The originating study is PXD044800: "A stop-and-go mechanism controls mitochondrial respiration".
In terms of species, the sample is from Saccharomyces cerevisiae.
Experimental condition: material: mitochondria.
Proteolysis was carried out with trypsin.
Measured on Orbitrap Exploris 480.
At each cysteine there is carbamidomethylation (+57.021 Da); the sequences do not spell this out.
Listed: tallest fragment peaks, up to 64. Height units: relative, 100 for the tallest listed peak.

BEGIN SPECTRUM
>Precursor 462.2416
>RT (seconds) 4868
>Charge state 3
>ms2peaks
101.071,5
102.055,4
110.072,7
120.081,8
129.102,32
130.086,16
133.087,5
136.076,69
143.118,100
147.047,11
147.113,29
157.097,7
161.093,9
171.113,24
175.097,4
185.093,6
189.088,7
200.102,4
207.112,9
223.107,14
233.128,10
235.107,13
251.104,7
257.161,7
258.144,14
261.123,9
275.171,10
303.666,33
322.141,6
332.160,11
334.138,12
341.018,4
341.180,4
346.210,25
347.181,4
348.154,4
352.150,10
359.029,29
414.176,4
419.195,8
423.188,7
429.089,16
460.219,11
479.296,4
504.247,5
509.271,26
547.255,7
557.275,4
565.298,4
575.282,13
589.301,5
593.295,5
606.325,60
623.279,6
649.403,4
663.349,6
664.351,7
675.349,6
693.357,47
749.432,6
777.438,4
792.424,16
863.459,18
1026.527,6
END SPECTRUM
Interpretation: GITSYAVSPYAQK
Estimated probability: 0.99
PTMs: none; Formula: C63H97N15O20; Source protein: Cytochrome b-c1 complex subunit 8, mitochondrial (QCR8, P08525); Neutral mass: 1383.703 Da
Identified fragments: 143.118 (a2) | 136.076 (imm(Y)) | 606.325 (y5) | 693.357 (y6) | 303.666 (y5^2) | 129.102 (y1-H2O) | 147.113 (y1) | 509.271 (y4) | 346.210 (y3) | 171.113 (b2) | 863.459 (y8) | 792.424 (y7) | 130.086 (y1-NH3) | 258.144 (y2-NH3) | 223.107 (internal-SY-CO) | 575.282 (b6-H2O) | 235.107 (internal-YA) | 334.138 (internal-TSY-H2O) | 460.219 (internal-PYAQ) | 332.160 (internal-PYA) | 352.150 (internal-TSY) | 233.128 (internal-PY-CO) | 275.171 (y2) | 261.123 (internal-PY) | 161.093 (internal-TS-CO) | 207.112 (internal-YA-CO) | 419.195 (internal-SPYA) | 251.104 (internal-SY) | 257.161 (y2-H2O) | 423.188 (internal-TSYA) | 157.097 (internal-SP-CO) | 189.088 (internal-TS) | 664.351 (y12^2) | 1026.527 (y9) | 185.093 (internal-SP) | 322.141 (internal-SYA) | 675.349 (y6-H2O) | 504.247 (b5-H2O) | 101.071 (imm(Q)) | 593.295 (b6) | 589.301 (y5-NH3) | 341.180 (b4-H2O) | 348.154 (internal-SPY) | 565.298 (a6) | 200.102 (internal-AQ) | 347.181 (y6^2)